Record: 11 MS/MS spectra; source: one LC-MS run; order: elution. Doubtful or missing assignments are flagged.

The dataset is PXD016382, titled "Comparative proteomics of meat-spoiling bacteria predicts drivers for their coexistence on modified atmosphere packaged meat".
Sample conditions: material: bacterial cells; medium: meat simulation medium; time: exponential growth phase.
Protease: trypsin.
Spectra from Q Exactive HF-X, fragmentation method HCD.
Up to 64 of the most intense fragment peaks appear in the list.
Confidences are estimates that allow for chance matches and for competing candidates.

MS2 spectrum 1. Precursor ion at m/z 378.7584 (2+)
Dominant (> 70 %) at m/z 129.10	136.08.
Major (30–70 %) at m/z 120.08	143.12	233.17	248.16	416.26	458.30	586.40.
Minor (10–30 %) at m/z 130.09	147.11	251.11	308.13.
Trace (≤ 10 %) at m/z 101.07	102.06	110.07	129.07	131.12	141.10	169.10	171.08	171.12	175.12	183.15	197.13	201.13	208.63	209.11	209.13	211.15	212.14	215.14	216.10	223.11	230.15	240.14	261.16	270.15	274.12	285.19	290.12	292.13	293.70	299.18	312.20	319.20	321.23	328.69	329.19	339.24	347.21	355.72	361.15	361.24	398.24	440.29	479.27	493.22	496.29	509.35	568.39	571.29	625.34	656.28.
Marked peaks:
  129.10 y1-H2O+
  130.09 y1-NH3+
  143.12 a2+
  147.11 y1+
  171.12 b2+
  230.15 y2-H2O+
  248.16 y2+
  285.19 y5-NH3++
  293.70 y5++
  312.20 internal PIT
  339.24 internal IKP
  440.29 y4-H2O+
  458.30 y4+
  509.35 b5+
  568.39 y5-H2O+
  586.40 y5+
Interpretation: GIKPITK
Probability: 0.98
Molecular formula: C35H65N9O9
Share of listed intensity explained: 47%
Bond coverage: 4 of 6

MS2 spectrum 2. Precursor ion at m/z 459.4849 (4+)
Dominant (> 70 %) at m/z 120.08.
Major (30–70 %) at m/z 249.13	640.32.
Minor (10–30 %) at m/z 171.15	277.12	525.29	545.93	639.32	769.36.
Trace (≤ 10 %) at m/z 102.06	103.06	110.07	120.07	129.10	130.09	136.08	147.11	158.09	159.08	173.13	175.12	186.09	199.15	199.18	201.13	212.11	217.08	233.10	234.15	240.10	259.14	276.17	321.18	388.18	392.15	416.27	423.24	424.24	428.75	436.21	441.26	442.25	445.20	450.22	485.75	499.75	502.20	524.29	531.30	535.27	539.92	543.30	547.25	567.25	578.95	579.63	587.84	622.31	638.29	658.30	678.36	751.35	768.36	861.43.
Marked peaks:
  110.07 imm H
  120.08 imm F
  129.10 y1-H2O+
  130.09 y1-NH3+
  147.11 y1+
  171.15 a2+
  199.15 b2+
  234.15 y2+
  321.18 y3+
  388.18 y7++
  436.21 y4+
  442.25 internal LRN(deam)G
  445.20 y9++
  545.93 y16+++
  547.25 y11++
  567.25 y5+
  578.95 y17+++
  638.29 y6+
Interpretation: VVSALRN(deam)GFGGHAMDSSK at M+1
Probability: 0.90
Molecular formula: C77H124N24O26S
Share of listed intensity explained: 38%
Bond coverage: 11 of 17

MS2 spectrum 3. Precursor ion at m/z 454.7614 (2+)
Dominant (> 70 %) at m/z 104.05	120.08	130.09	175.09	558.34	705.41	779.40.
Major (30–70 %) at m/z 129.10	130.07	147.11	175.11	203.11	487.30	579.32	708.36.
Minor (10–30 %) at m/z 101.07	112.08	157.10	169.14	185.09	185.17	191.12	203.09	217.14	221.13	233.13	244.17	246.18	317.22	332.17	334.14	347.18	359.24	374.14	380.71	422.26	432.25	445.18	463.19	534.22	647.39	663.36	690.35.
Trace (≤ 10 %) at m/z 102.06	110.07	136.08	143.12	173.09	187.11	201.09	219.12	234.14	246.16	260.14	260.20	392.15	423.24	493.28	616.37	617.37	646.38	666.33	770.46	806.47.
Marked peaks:
  101.07 imm Q
  120.08 imm F
  175.11 a2+
  185.09 b2-H2O+
  203.11 b2+
  246.16 y2+
  332.17 b3-H2O+
  347.18 internal FAQ
  359.24 y3+
  487.30 y4+
  558.34 y5+
  705.41 y6+
Interpretation: TTFAQIAR at M+1
Probability: 0.99
Molecular formula: C40H66N12O12
Share of listed intensity explained: 29%
Bond coverage: 5 of 7

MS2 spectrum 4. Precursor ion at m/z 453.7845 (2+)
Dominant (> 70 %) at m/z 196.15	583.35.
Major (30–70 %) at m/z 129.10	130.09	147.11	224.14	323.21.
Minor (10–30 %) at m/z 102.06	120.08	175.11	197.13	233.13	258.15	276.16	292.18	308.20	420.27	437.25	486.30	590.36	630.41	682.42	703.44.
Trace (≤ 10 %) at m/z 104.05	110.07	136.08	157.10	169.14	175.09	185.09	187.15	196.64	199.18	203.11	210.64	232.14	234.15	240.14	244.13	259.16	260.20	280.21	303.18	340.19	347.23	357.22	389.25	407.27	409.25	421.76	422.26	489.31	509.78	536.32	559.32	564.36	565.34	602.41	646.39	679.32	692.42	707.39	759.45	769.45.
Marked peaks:
  102.06 imm E
  129.10 y1-H2O+
  130.09 y1-NH3+
  136.08 imm Y
  147.11 y1+
  259.16 b4++
  260.20 y2+
  389.25 y3+
  420.27 b3+
  486.30 y4+
  759.45 b6+
Interpretation: KKYPEIK at M+1
Probability: 0.45
Lower-ranked matches: KKYPELK at M+1 (0.45)
These differ only by I and L, which have the same mass.

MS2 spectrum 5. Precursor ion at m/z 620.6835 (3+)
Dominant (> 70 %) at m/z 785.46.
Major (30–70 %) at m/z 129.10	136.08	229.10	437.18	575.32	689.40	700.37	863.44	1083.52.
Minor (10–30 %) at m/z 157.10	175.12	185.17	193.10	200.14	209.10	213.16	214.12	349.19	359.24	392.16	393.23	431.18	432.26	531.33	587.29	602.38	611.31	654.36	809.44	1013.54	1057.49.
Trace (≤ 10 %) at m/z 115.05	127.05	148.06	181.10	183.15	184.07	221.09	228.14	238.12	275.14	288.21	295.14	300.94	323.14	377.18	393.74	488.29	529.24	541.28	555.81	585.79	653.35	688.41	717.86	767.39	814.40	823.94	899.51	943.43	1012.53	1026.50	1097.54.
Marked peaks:
  136.08 imm Y
  175.12 y1+
  185.17 a2+
  213.16 b2+
  717.86 y13++
  767.39 y14++
  823.94 y15++
  1097.54 y10+
Interpretation: LVIVVTHSQSVAEYGTR at M+1
Probability: 0.45

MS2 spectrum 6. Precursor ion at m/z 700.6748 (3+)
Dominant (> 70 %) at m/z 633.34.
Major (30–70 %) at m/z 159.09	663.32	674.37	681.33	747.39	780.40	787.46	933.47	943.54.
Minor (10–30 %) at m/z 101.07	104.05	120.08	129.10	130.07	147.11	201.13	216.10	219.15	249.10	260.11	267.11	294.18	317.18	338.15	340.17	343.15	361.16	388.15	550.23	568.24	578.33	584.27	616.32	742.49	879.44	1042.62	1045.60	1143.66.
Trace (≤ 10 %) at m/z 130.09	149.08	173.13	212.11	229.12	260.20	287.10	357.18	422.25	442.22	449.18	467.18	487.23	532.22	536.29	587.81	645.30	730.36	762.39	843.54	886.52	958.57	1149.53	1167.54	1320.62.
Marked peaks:
  101.07 imm Q
  120.08 imm F
  129.10 y1-H2O+
  130.09 y1-NH3+
  147.11 y1+
  159.09 imm W
  212.11 internal NP
  216.10 internal NT
  249.10 b2-H2O+
  267.11 b2+
  287.10 internal N(deam)GN
  294.18 y2+
  317.18 y5++
  338.15 b3+
  340.17 internal PNQ
  388.15 internal N(deam)GNT
  422.25 y3+
  449.18 b4-H2O+
  536.29 y4+
  550.23 b5-H2O+
  568.24 b5+
  584.27 b11++
  616.32 y5-NH3+
  633.34 y5+
  663.32 b6-H2O+
  681.33 b6+
  730.36 y6-NH3+
  747.39 y6+
  762.39 b7-H2O+
  780.40 b7+
  933.47 y7+
  1149.53 b11-H2O+
  1167.54 b11+
  1320.62 y11+
Interpretation: EHAETIVN(deam)GNTWNPNQFK
Probability: 0.90
Lower-ranked matches: EHAETIVNGN(deam)TWNPNQFK (0.05)
Too few site-determining ions to place the modification firmly.
Molecular formula: C92H134N26O31
Share of listed intensity explained: 61%
Bond coverage: 12 of 17

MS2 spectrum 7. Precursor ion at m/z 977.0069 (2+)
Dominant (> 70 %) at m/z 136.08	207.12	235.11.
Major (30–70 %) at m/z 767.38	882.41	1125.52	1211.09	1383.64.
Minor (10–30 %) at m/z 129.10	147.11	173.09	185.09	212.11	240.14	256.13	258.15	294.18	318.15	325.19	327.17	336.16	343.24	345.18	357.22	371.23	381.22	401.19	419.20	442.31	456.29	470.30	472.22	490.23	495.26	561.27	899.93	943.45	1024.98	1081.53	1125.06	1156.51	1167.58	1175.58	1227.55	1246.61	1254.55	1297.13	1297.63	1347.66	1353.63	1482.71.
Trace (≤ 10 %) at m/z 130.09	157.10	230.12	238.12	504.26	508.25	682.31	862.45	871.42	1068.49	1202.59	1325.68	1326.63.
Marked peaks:
  129.10 y1-H2O+
  130.09 y1-NH3+
  136.08 imm Y
  147.11 y1+
  240.14 b3-H2O+
  258.15 b3+
  343.24 a4+
  357.22 internal SGIV
  371.23 b4+
  442.31 a5+
  470.30 b5+
  682.31 y5+
  1156.51 y9+
  1227.55 y10+
  1383.64 y12+
  1482.71 y13+
Interpretation: LSGIVVGVAMNTQDEYQK at M+1
Probability: 0.90
Molecular formula: C84H138N22O29S
Share of listed intensity explained: 29%
Bond coverage: 8 of 17

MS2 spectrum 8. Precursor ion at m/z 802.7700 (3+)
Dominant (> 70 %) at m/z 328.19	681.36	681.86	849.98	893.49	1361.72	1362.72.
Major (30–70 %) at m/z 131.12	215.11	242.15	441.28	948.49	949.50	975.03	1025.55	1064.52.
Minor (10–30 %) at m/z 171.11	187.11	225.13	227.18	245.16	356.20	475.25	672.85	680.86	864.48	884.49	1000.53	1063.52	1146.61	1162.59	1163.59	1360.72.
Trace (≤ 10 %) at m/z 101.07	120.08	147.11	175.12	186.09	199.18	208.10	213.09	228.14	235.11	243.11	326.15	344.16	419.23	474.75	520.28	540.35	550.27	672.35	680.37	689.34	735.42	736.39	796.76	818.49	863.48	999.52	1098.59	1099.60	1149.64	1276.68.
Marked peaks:
  101.07 imm Q
  120.08 imm F
  171.11 b2+
  175.12 y1+
  228.14 b3+
  242.15 internal ALG
  243.11 internal GGQ
  344.16 internal GGQT
  356.20 b4+
  689.34 b7-H2O+
  735.42 y6+
  796.76 precursor-NH3+++
  849.98 y16++
  884.49 y17-H2O++
  893.49 y17++
  975.03 y18++
  1025.55 y19++
  1146.61 y22++
Interpretation: IGGQTYSPGSALGLRPDAFQTLR at M+1
Probability: 0.90
Molecular formula: C106H169N31O33
Share of listed intensity explained: 29%
Bond coverage: 9 of 22

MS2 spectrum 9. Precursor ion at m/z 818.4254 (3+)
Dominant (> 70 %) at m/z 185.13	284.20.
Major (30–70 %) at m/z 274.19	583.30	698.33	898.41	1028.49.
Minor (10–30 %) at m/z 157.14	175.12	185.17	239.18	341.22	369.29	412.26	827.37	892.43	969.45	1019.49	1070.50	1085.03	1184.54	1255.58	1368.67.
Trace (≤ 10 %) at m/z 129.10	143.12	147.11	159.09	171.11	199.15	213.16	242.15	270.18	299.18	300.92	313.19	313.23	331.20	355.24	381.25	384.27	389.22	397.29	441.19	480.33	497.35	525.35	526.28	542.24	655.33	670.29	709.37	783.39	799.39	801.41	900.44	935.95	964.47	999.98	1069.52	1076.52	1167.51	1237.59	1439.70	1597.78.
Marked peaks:
  143.12 internal AV-CO
  157.14 a2+
  159.09 imm W
  171.11 internal AV
  175.12 y1+
  185.13 b2+
  185.17 internal VL-CO
  213.16 internal VL
  242.15 internal LGA
  270.18 internal VLG
  274.19 y2+
  284.20 b3+
  299.18 internal LAN
  341.22 internal AVLG
  369.29 a4+
  389.22 y3+
  397.29 b4+
  441.19 y8-NH3++
  497.35 a6+
  525.35 b6+
  526.28 y4+
  583.30 y5+
  698.33 y6+
  799.39 y16++
  827.37 y7+
  892.43 y17++
  898.41 y8+
  935.95 y18++
  964.47 y19++
  969.45 y9+
  999.98 y20++
  1019.49 y21-H2O++
  1028.49 y21++
  1070.50 y10+
  1076.52 y22-NH3++
  1085.03 y22++
  1167.51 y11-NH3+
  1184.54 y11+
  1255.58 y12+
  1368.67 y13+
  1439.70 y14+
  1597.78 y16+
Interpretation: IAVLGAGSWGTALANTAAEN(deam)GHDVR at M+1
Probability: 0.90
Molecular formula: C105H166N32O36
Share of listed intensity explained: 83%
Bond coverage: 22 of 24

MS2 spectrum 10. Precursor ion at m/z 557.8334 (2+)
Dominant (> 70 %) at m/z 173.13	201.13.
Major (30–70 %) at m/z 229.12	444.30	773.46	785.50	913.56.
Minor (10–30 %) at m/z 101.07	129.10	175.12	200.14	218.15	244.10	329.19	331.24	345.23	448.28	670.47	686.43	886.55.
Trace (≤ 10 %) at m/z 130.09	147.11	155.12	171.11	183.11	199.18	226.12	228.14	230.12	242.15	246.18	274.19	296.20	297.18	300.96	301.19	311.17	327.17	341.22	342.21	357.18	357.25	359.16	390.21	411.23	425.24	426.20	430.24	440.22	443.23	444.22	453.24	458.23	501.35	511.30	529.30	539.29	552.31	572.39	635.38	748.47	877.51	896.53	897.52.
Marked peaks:
  129.10 y1-H2O+
  130.09 y1-NH3+
  147.11 y1+
  200.14 y2-H2O+
  201.13 a2+
  218.15 y2+
  229.12 b2+
  242.15 internal AGI
  331.24 y3+
  342.21 b3+
  501.35 y5+
  572.39 y6+
  686.43 y7+
  773.46 y8+
  886.55 y9+
  897.52 b9+
Interpretation: N(deam)LLSNAGILAK
Probability: 0.98
Molecular formula: C49H87N13O16
Share of listed intensity explained: 40%
Bond coverage: 8 of 10

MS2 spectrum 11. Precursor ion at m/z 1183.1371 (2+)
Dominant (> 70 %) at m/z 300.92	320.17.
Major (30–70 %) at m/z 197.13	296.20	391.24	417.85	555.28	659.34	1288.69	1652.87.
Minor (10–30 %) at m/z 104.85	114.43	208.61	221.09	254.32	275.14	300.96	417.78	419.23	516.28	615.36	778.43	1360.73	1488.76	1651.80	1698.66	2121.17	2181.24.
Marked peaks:
  221.09 b2+
  296.20 internal VVP
  320.17 b3+
  391.24 a4+
  419.23 b4+
  516.28 b5+
  615.36 b6+
  659.34 internal PVVYEA
  1288.69 y12+
  1488.76 y14+
  1651.80 y15+
Interpretation: YGVVPVVYEAPSTIDEMIALAK
Probability: 0.90
Molecular formula: C109H173N23O33S
Share of listed intensity explained: 50%
Bond coverage: 8 of 21